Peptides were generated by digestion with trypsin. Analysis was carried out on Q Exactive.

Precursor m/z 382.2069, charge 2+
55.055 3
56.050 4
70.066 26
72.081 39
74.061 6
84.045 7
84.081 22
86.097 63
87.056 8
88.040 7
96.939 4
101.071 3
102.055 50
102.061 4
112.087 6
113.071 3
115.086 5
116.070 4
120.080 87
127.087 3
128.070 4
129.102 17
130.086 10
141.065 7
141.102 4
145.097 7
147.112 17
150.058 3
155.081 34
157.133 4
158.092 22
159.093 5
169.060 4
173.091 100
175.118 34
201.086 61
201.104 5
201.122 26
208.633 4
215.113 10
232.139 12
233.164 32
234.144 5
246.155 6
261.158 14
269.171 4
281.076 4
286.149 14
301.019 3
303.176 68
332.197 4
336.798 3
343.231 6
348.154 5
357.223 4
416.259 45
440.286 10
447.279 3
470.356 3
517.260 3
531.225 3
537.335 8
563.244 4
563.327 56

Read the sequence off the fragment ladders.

The 2+ precursor ion, m/z 382.2069, has neutral mass 762.399 Da.

y series, C-terminal residue first, counted from water plus a proton (19.018):
y1 175.118: +156.100 = R
y2 232.139: +57.021 = G
y3 303.176: +71.037 = A
y4 416.259: +113.083 = L/I
y5 563.327: +147.068 = F
Spacing between the final y ion and MH+: 200.08 = a gap consistent with A + E, or C + P

Reading from the N-terminal end, the b series starts at a proton (1.007):
b2 201.086: +200.079 = a gap consistent with A + E, or C + P
b3 348.154: +147.068 = F

Partial sequence: [gap 200.079]FLAGR. Each L may be isoleucine.

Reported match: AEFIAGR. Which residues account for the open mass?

200.079: AE, 200.080 by calculation
The whole peptide comes to 762.402 Da, against 762.399 measured.

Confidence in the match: 99%
Peak identities: 175.118: y1; 232.139: y2; 303.176: y3; 416.259: y4; 208.633: y4^2; 563.327: y5; 201.086: b2; 348.154: b3; 158.092: y1-NH3; 215.113: y2-NH3; 286.149: y3-NH3; 173.091: a2; 233.164: int FI-CO; 261.158: int FI; 332.197: int FIA; 84.045: imm. E-H2O; 86.097: imm. L/I; 102.055: imm. E; 112.087: imm. R-NH3; 120.080: imm. F; 159.093: y1-NH3 isotope